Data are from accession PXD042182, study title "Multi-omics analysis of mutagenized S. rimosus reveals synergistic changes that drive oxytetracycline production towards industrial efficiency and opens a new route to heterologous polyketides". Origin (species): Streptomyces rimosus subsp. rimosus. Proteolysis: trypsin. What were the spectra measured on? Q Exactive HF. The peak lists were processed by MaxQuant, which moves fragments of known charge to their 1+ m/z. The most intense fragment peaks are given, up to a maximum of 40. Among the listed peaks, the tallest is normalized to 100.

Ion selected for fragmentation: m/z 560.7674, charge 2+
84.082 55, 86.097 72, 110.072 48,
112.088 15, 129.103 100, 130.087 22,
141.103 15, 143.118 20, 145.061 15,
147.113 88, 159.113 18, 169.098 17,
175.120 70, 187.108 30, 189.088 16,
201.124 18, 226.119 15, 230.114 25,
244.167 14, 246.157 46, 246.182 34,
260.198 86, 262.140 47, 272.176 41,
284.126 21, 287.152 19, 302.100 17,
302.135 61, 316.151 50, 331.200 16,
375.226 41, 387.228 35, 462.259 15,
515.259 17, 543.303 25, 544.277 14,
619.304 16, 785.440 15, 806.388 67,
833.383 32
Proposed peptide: TSVSAEHFDK (90%)
Formula: C48H73N13O18
Calculated mass: 1119.5197 Da
Cleavages seen: 4 of 9
Protein match: Methyltransferase type 12 domain-containing protein (SRIMR7_17910, A0ABY3Z1N8)
Position in protein: 7-16
Species: Streptomyces rimosus
Fragment ions: imm. K-NH3 (84.082) | imm. H (110.072) | y1-H2O (129.103) | y1-NH3 (130.087) | y1 (147.113) | b2 (189.088) | y2 (262.140) | y7 (833.383)